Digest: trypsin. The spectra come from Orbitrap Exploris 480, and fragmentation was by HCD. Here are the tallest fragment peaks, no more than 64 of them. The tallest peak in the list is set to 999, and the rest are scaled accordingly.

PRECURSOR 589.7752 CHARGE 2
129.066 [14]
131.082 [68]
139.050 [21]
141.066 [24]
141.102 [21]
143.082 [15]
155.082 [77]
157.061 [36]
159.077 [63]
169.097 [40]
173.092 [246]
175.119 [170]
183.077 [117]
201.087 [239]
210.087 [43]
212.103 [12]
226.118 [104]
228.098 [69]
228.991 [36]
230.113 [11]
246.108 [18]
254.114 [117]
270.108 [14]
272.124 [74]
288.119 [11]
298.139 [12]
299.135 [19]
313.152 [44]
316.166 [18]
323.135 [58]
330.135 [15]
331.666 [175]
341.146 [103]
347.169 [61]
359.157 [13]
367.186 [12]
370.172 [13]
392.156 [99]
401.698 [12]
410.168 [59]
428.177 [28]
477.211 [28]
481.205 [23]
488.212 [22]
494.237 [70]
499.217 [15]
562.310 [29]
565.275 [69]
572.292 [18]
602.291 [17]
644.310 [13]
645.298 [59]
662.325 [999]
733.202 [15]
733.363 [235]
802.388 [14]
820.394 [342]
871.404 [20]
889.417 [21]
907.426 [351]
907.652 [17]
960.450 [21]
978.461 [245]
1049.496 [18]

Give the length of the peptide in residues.
12 amino acid residues.

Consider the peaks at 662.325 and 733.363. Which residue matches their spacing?
A residue mass of 71.037, that of alanine (A), matches the observed gap of 71.038.

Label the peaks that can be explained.
y6 662.325 | y9 907.426 | y8 820.394 | a2 173.092 | y10 978.461 | b2 201.087 | y7 733.363 | y6++ 331.666 | y1 175.119 | b2-H2O 183.077 | b3-H2O 254.114 | b4-H2O 341.146 | b3 272.124 | y4 494.237 | int(ASS-H2O) 228.098 | y5 565.275 | int(AS-CO) 131.082 | int(AS) 159.077 | y3 347.169 | y6-NH3 645.298 | int(AP) 169.097 | b5-H2O 428.177 | y4-NH3 477.211 | int(AS-H2O) 141.066 | int(PAFGD) 488.212 | int(AP-CO) 141.102 | y10-H2O 960.450 | b10-H2O 871.404 | y11 1049.496 | int(ASS) 246.108 | int(PAF) 316.166 | int(AA) 143.082 | b6-H2O 499.217 | y8-H2O 802.388 | b4 359.157 | y6-H2O 644.310 | int(AAS-H2O) 212.103 | y8-H2O++ 401.698 | y7++ 367.186 | int(AAS) 230.113

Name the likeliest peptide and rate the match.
{"EAASSAPAFGDR": "very high"}

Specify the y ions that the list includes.
y1, y3, y4, y5, y6, y7, y8, y9, y10 and y11.

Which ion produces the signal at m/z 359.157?
The annotation at m/z 359.157 is b4, which stands for the first 4 residues (EAAS), charge 1+.

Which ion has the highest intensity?
m/z 662.325 represents y6, namely the last 6 residues (PAFGDR), charge 1+.